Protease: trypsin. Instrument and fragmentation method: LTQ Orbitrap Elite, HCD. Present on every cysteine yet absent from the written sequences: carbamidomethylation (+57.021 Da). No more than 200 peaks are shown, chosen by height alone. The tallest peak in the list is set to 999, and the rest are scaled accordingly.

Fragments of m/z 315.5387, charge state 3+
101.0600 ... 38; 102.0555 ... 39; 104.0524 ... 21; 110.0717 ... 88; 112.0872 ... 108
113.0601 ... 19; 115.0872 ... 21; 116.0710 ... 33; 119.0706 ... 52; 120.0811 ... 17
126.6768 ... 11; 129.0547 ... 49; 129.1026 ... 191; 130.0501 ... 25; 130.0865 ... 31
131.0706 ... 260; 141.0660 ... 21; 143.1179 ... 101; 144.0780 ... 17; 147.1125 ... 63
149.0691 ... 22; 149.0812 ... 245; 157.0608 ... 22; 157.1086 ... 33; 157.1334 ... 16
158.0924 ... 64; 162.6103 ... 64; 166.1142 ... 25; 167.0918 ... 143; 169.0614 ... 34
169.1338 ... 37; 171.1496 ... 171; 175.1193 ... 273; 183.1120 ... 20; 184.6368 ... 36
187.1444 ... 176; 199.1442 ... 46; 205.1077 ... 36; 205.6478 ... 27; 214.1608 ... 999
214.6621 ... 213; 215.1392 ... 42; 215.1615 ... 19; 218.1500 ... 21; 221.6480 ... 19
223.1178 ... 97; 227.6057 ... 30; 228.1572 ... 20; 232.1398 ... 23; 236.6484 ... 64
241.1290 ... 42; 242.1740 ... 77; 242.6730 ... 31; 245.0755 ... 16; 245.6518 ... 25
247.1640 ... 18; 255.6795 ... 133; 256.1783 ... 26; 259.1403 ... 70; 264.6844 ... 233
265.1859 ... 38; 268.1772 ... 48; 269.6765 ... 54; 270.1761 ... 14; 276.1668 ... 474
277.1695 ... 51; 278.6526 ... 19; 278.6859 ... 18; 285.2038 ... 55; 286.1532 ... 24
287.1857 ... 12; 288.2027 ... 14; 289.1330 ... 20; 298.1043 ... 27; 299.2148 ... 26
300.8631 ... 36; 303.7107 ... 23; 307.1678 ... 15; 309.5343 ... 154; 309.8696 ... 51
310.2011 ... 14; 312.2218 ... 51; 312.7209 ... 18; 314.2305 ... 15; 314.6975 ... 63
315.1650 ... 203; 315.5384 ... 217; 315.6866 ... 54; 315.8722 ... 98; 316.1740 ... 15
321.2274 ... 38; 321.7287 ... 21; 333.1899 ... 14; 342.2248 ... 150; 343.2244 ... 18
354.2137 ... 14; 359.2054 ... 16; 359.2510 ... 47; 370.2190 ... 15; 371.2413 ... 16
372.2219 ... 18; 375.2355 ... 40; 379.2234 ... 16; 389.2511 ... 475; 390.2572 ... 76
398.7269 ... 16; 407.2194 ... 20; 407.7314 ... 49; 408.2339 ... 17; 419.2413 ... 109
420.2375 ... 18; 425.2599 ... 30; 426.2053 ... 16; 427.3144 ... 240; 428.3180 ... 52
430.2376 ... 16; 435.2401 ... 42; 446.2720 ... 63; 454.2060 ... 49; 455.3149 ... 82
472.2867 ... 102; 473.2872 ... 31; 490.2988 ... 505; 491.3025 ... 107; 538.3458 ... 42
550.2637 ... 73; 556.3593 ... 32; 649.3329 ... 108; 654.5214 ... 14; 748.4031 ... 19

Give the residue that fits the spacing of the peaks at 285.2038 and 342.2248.
A difference of 57.0210 is observed; it matches glycine (G), residue mass 57.0215.

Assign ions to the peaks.
112.0872 [imm(R-NH3)], 157.1086 [y1-H2O], 158.0924 [y1-NH3], 162.6103 [b3-H2O++], 175.1193 [y1], 228.1572 [b4++], 236.6484 [y4-H2O++], 245.6518 [y4++], 259.1403 [y2-NH3], 268.1772 [b2-NH3], 269.6765 [b5-H2O++], 270.1761 [b5-H2O++ iso1], 276.1668 [y2], 277.1695 [y2 iso1], 278.6859 [b5++], 285.2038 [b2], 309.5343 [precursor-H2O+++], 309.8696 [precursor-H2O+++ iso1], 310.2011 [precursor-H2O+++ iso2], 315.5384 [precursor+++], 315.8722 [precursor+++ iso1], 342.2248 [b3], 371.2413 [y3-H2O], 372.2219 [y3-NH3], 389.2511 [y3], 390.2572 [y3 iso1], 472.2867 [y4-H2O], 473.2872 [y4-H2O iso1], 490.2988 [y4], 491.3025 [y4 iso1], 538.3458 [b5-H2O], 556.3593 [b5]

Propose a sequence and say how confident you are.
RKGITLTR
Confidence: 99%

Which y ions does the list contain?
y1, y2, y3 and y4.